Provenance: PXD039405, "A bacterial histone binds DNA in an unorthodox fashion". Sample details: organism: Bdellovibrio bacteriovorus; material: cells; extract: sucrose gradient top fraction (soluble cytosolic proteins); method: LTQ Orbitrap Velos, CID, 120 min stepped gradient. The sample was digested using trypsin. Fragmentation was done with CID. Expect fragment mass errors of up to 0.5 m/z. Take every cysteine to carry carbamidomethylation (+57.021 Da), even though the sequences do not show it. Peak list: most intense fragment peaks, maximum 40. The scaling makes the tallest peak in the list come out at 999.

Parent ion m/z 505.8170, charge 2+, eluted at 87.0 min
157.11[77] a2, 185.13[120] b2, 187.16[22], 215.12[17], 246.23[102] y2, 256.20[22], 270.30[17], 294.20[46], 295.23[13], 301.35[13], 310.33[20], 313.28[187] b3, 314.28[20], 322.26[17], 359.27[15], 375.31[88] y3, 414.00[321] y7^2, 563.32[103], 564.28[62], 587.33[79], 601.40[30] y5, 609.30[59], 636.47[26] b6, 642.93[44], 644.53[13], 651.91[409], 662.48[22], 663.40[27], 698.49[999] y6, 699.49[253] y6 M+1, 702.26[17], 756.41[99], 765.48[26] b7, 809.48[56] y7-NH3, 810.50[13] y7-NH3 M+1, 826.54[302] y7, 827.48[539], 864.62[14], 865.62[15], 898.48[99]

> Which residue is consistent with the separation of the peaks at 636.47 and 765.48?
Observed 129.01, residue mass 129.04, matched to glutamate (E).

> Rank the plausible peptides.
AIQPILEVK
P(correct): 99%